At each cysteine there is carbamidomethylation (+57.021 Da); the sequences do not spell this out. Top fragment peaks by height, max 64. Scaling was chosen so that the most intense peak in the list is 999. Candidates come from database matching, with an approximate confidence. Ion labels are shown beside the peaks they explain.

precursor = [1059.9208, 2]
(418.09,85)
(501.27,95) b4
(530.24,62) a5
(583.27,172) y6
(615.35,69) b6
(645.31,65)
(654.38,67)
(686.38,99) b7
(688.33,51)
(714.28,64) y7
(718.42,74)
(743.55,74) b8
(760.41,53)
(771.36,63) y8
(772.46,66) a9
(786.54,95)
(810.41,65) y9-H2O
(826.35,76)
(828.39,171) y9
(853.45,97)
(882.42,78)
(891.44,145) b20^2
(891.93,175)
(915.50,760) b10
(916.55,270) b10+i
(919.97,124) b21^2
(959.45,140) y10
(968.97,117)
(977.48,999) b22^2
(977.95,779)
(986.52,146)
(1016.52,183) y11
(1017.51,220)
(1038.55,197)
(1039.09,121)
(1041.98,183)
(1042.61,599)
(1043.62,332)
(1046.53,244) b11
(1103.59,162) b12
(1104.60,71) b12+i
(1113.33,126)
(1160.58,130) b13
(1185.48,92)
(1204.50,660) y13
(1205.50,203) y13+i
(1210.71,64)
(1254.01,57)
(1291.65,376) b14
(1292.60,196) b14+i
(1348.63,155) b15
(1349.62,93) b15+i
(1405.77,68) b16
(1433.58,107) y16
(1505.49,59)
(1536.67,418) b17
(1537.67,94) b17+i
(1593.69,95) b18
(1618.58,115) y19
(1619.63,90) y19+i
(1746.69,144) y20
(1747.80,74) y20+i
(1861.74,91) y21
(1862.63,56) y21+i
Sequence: KEDKGGAGGDMGGMGGMGGMGDF
Match confidence: 99%
Other candidates: -
PTMs: none | Monoisotopic mass: 2117.8275 Da | Share of listed intensity explained: 64% | Backbone bonds with an ion: 18 of 22 | From protein: Chaperonin GroEL (groEL, A0A1E7YW66) | Protein's organism: Acidithiobacillus caldus | Neutral mass: 2117.827 Da

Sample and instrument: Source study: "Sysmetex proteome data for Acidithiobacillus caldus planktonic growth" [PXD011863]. Sample origin: Acidithiobacillus caldus. Recorded for this sample: material: planktonic cells. Digestion protease: trypsin. MS instrument: LTQ Orbitrap Elite. Fragment masses are of low resolution, good to about 0.5 m/z.